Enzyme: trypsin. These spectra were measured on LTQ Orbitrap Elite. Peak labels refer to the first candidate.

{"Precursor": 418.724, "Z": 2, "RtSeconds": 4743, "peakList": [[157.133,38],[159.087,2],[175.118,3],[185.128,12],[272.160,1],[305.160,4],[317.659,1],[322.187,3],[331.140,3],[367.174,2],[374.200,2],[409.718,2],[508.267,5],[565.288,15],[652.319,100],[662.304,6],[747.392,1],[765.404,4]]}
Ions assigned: a2 (157.133), y1 (175.118), b2 (185.128), b3 (272.160), y2-NH3 (305.160), y5-H2O^2 (317.659), y2 (322.187), internal SGW (331.140), y6-H2O^2 (374.200), p-H2O^2 (409.718), y3 (508.267), y4 (565.288), y5 (652.319), y6-H2O (747.392), y6 (765.404)
Peptide: ALSGWFR
Assignment confidence: 50%
Runners-up: AISGWFR (confidence 50%)
Mass alone cannot separate the I and L versions.